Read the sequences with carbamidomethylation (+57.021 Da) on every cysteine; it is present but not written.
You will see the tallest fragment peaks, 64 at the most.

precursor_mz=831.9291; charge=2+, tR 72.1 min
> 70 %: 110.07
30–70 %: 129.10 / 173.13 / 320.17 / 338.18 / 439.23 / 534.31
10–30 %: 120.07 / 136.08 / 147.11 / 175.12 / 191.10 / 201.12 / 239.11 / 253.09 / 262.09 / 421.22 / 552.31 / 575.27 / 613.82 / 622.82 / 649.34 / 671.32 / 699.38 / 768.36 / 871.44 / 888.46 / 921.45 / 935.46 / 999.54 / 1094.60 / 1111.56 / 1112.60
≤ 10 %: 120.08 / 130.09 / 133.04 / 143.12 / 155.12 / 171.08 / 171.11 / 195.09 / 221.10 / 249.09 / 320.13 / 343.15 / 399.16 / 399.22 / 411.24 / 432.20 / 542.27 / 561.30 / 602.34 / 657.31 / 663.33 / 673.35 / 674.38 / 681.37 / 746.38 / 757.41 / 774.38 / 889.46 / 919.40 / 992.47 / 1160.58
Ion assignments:
120.07  y1
191.10  y2
1111.56  y10
663.33  y12++
201.12  b2
338.18  b3
439.23  b4
552.31  b5
699.38  b6
871.44  b8
999.54  b9
1112.60  b10
889.46  y8-H2O
320.17  b3-H2O
421.22  b4-H2O
534.31  b5-H2O
681.37  b6-H2O
1094.60  b10-H2O
173.13  a2
143.12  int(VA-CO)
171.11  int(VA)
221.10  int(HT-H2O)
239.11  int(HT)
262.09  int(CT)
110.07  H immonium
120.08  F immonium
133.04  C(cam) immonium
Assignment: SLHTLFGDKLCTVAT
Posterior probability: 99%
Lower-ranked matches: none in contention
Chemical formula: C73H119N19O23S
Calculated monoisotopic mass: 1661.8447 Da
Mass error: -0.6 ppm
Neutral mass: 1661.844 Da
Order taken from the database: S1-L2, G7-D8, C11-V13

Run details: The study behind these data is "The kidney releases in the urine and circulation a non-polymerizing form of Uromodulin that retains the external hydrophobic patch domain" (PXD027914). The sample material stems from Homo sapiens. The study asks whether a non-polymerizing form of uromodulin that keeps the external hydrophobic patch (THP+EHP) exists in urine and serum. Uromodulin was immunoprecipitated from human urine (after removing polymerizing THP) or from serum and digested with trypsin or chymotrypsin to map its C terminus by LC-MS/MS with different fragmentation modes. Digestion protease: trypsin. MS2 fragmentation method: HCD.